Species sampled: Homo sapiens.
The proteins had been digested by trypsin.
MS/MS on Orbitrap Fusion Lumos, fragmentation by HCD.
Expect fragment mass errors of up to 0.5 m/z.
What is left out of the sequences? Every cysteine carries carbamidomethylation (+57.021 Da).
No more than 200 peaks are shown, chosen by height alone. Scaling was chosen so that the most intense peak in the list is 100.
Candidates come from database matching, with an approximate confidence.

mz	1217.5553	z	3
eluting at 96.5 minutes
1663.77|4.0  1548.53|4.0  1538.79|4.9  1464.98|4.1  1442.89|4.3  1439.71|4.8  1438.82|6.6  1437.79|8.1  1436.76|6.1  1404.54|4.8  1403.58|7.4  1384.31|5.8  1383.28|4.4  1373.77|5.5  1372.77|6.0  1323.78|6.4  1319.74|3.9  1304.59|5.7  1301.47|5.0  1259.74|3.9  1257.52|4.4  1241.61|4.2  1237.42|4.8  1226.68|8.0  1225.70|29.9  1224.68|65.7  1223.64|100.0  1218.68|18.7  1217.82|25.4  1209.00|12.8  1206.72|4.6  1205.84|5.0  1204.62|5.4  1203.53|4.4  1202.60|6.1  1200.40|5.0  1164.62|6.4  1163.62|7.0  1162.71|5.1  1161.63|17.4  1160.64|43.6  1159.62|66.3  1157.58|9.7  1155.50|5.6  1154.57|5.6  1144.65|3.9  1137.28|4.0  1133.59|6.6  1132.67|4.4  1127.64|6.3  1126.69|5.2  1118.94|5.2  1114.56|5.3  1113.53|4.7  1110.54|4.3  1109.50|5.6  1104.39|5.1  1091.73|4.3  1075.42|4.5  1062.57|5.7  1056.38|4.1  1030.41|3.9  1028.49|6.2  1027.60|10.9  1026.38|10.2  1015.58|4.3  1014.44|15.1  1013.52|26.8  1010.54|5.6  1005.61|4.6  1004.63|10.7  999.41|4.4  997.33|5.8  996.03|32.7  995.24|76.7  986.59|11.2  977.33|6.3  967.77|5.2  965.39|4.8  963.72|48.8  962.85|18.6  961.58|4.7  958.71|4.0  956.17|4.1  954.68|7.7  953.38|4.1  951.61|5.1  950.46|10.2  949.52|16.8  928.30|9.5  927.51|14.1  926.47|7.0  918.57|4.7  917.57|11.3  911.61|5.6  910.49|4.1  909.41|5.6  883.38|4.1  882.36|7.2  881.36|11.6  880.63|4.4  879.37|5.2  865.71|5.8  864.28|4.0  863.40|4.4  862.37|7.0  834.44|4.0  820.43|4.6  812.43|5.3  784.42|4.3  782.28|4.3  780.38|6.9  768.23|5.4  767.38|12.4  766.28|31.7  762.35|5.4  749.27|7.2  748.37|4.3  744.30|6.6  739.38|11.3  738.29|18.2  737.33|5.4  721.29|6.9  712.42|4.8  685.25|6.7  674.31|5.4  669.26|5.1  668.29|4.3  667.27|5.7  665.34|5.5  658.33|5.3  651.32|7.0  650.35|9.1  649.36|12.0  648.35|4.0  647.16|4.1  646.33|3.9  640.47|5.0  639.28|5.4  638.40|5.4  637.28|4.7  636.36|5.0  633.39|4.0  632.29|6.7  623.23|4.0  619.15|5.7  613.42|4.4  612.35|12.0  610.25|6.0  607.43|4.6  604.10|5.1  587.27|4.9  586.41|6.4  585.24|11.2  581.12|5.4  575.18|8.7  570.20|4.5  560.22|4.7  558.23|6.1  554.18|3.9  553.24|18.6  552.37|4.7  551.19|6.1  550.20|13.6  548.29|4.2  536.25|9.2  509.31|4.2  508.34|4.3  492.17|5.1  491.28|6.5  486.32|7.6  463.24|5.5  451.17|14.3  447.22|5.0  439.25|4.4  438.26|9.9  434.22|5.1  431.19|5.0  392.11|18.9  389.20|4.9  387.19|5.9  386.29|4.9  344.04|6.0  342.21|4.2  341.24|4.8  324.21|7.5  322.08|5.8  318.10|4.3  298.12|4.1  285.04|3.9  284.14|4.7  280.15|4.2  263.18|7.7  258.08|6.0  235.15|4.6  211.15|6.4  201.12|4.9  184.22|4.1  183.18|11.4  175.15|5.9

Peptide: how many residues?
A total of 32 residues.

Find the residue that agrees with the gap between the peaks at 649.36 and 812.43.
The separation is 163.07, consistent with tyrosine (Y) at residue mass 163.06.

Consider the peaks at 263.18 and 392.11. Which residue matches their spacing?
They sit 128.93 apart, and that matches glutamate (E) (residue mass 129.04).

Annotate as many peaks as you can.
175.15 y1, 263.18 b2, 392.11 b3, 451.17 y3, 491.28 b4, 550.20 y4, 551.19 y4 M+1, 612.35 y10(2+), 649.36 y5, 665.34 b6, 780.38 b7, 812.43 y6, 926.47 y7, 927.51 b8, 995.24 y18(2+), 1013.52 y8, 1014.44 y8 M+1, 1026.38 b9, 1223.64 y10, 1224.68 y10 M+1, 1436.76 y13

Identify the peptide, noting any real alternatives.
FDEVSSDFVTFSWDPPENDGGVPISNYVVEM[Oxidation]R
Match confidence: strong
Alternative assignments: none

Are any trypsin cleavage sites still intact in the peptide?
The peptide contains none.

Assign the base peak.
The signal at m/z 1223.64 is annotated y10: the last 10 residues (PISNYVVEMR), charge 1+.

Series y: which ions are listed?
y1, y3, y4, y5, y6, y7, y8, y10, y13 and y18.